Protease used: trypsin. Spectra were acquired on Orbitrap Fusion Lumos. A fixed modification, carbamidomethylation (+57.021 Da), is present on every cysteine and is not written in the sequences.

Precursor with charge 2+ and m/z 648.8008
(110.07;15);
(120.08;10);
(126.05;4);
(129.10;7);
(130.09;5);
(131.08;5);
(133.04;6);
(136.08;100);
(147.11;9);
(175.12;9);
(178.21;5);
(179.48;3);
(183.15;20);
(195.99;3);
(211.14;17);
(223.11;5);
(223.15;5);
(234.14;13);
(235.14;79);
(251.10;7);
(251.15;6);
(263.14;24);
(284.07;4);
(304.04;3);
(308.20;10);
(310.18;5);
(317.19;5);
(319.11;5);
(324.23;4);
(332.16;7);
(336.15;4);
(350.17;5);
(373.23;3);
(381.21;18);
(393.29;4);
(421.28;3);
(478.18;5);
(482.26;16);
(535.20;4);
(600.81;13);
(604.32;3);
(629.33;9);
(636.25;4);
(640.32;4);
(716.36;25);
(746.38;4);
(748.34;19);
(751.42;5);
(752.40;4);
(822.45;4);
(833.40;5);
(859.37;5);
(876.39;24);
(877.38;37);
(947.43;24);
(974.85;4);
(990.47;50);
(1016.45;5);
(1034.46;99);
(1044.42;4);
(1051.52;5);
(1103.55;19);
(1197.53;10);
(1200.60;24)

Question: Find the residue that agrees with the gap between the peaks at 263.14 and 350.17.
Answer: Observed 87.03, residue mass 87.03, matched to serine (S).

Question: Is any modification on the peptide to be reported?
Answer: No, there is none to report.

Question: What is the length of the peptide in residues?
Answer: Length: 11 residues.

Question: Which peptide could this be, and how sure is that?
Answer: VYSACSFTFSK
Confidence: near certain

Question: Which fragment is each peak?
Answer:
  147.11 y1
  234.14 y2
  381.21 y3
  482.26 y4
  629.33 y5
  716.36 y6
  876.39 y7
  947.43 y8
  1034.46 y9
  1197.53 y10
  263.14 b2
  350.17 b3
  129.10 y1-18
  130.09 y1-17
  859.37 y7-17
  1016.45 y9-18
  332.16 b3-18
  235.14 a2
  223.11 internal-YS-28
  251.10 internal-YS
  319.11 internal-SAC
  336.15 internal-SFT
  120.08 imm. F
  133.04 imm. C(cam)
  136.08 imm. Y